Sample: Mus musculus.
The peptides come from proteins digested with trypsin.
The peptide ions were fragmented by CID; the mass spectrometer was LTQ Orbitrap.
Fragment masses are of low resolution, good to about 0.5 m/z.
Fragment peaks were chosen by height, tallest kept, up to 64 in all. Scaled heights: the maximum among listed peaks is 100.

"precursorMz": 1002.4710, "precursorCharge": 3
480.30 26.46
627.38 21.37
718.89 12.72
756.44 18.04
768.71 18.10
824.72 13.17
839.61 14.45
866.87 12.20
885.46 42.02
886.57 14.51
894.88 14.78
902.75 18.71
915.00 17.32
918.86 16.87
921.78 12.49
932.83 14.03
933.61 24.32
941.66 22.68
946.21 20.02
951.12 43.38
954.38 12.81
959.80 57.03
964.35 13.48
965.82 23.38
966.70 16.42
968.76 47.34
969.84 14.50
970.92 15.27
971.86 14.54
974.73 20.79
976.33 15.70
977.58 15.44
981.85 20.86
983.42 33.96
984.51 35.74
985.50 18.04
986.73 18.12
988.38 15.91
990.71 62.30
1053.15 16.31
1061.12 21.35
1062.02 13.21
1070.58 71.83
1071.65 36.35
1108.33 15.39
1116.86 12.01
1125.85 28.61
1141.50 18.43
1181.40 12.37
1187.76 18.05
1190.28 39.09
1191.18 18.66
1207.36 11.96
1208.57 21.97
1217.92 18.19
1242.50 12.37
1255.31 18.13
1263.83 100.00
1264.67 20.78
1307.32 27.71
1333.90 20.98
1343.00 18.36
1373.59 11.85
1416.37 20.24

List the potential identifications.
HTEIDNQWAILDVLDTAGQEEFSAM(ox)R [confident]

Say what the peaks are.
y4 480.30
y5 627.38
y6 756.44
y7 885.46
y9 1070.58
y10 1141.50
y11 1242.50
b10 1208.57
b12 2+ 718.89
b13 2+ 768.71
b17 2+ 968.76
b19 2+ 1061.12
b20 2+ 1125.85
b21 2+ 1190.28
b22 2+ 1263.83
b23 2+ 1307.32
b24 2+ 1343.00
b25 2+ 1416.37
b17-H2O 2+ 959.80
y7 M+1 886.57
y9 M+1 1071.65